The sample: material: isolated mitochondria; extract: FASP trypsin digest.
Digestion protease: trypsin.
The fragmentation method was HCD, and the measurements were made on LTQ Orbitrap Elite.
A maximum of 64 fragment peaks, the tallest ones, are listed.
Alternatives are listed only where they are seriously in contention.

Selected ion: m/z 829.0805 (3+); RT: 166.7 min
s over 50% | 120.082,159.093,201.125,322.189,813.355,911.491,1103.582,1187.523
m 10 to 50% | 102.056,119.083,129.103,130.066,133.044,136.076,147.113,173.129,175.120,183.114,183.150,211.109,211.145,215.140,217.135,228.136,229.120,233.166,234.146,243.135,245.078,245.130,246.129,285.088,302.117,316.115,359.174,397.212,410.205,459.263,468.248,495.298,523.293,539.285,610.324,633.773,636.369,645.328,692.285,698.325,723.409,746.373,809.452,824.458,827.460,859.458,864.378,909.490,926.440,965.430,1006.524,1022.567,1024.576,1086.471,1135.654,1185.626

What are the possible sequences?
{"IPISSLSEPFNITC[Carbamidomethyl]IDFNDFR": "very high"}

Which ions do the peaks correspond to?
102.056 imm E; 120.082 imm F; 133.044 imm C(cam); 175.120 y1; 183.150 a2; 211.145 b2; 322.189 y2; 359.174 int. PFN; 698.325 y5; 809.452 b8-H2O; 813.355 y6; 827.460 b8; 926.440 y7; 1086.471 y8; 1185.626 b11; 1187.523 y9

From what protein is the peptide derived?
Tricalbin (TCB1, A0A1D8PEY6), residues 477 to 497.

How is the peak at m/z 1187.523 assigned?
Peak m/z 1187.523 -> y9: the last 9 residues (TCIDFNDFR), charge 1+.